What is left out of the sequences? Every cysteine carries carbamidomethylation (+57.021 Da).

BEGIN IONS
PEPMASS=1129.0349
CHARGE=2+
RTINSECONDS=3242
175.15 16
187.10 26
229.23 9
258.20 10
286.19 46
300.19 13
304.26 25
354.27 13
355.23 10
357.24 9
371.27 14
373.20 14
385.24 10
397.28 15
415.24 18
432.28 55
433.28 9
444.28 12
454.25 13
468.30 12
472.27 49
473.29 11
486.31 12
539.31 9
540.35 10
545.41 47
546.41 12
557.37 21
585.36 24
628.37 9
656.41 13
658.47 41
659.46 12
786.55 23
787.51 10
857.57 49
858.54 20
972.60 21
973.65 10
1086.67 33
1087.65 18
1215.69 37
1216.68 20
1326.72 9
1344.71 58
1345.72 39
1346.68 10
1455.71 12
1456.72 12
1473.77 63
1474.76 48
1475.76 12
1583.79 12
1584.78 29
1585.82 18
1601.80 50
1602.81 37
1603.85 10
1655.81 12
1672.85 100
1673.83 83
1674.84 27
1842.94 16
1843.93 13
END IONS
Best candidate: DAVEGIAQEEENDAQLLQER
How sure: very high
Share of listed intensity explained: 87%; Backbone bonds with an ion: 18 of 19; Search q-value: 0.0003; Protein match: Enoyl-CoA hydratase/isomerase domain-containing protein (Tb11.01.1910, Q383R4); Residues: 1052-1071; Protein's organism: Trypanosoma brucei; Precursor neutral mass: 2256.055 Da; Stretches of unproven order: D1-A2
Interpreted peaks:
| m/z | ion |
|---|---|
| 175.15 | y1 |
| 187.10 | b2 |
| 258.20 | a3 |
| 286.19 | b3 |
| 304.26 | y2 |
| 397.28 | b4-H2O |
| 415.24 | b4 |
| 432.28 | y3 |
| 433.28 | y3 M+1 |
| 444.28 | a5 |
| 454.25 | b5-H2O |
| 472.27 | b5 |
| 473.29 | b5 M+1 |
| 545.41 | y4 |
| 546.41 | y4 M+1 |
| 557.37 | a6 |
| 585.36 | b6 |
| 628.37 | a7 |
| 656.41 | b7 |
| 658.47 | y5 |
| 659.46 | y5 M+1 |
| 786.55 | y6 |
| 787.51 | y6 M+1 |
| 857.57 | y7 |
| 858.54 | y7 M+1 |
| 972.60 | y8 |
| 973.65 | y8 M+1 |
| 1086.67 | y9 |
| 1087.65 | y9 M+1 |
| 1215.69 | y10 |
| 1216.68 | y10 M+1 |
| 1326.72 | y11-H2O |
| 1344.71 | y11 |
| 1345.72 | y11 M+1 |
| 1455.71 | y12-H2O |
| 1456.72 | y12-NH3 |
| 1473.77 | y12 |
| 1474.76 | y12 M+1 |
| 1583.79 | y13-H2O |
| 1584.78 | y13-NH3 |
| 1585.82 | y13-NH3 M+1 |
| 1601.80 | y13 |
| 1602.81 | y13 M+1 |
| 1655.81 | y14-NH3 |
| 1672.85 | y14 |
| 1673.83 | y14 M+1 |
| 1842.94 | y16 |
| 1843.93 | y16 M+1 |

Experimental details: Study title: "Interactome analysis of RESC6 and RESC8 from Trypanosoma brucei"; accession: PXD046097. The sample was prepared from Trypanosoma brucei. Experimental condition: strain: procyclic form 29-13; material: mitochondrial extract; extract: streptavidin pulldown of biotinylated proteins; genotype: RESC6-TurboID, RESC14 RNAi. The sample was digested using trypsin. For these measurements the instrument was Orbitrap Fusion Lumos and fragmentation was done by HCD. Fragments were measured at unit resolution, so match them within 0.5 m/z.